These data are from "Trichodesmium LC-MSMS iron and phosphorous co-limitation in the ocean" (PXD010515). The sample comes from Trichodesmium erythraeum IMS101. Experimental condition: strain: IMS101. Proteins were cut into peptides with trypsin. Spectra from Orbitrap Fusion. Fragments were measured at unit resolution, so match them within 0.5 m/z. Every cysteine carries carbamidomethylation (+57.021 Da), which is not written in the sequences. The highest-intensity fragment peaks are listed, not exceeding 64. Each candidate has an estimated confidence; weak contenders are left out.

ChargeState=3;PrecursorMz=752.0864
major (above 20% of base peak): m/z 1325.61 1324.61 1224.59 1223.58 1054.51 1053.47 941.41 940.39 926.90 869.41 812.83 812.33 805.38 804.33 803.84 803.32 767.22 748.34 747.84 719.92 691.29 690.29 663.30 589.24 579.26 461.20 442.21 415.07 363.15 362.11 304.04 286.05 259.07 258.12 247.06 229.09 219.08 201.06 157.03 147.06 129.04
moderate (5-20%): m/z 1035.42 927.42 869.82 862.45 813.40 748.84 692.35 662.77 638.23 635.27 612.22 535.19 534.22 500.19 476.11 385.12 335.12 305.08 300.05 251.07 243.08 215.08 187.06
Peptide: GVFVDLEGLTGLLHITQVSQK (confidence 99%)
Modifications: none
Formula: C102H168N26O31
Calculated mass: 2253.2369 Da
Intensity explained: 60%
Cleavages seen: 17 of 20
Source protein: SSU ribosomal protein S1P (Tery_2502, Q111W5)
Protein positions: 215-235
Species: Trichodesmium erythraeum
Neutral mass: 2253.237 Da
Peak assignments:
129.04: a2 or y1-H2O
147.06: y1
157.03: b2
258.12: y2-NH3
286.05: b3-H2O
304.04: b3
362.11: y3
363.15: y3 iso1
385.12: b4-H2O
442.21: y12+++
461.20: y4
500.19: b5-H2O
589.24: y5
612.22: y11++
663.30: y12++
690.29: y6
691.29: y6 iso1
719.92: y13++
747.84: y14++
803.32: y7
812.83: y15++
869.41: y16++
926.90: y17++
940.39: y8
941.41: y8 iso1
1035.42: y9-H2O
1053.47: y9
1054.51: b20++
1223.58: y11
1224.59: y11 iso1
1324.61: y12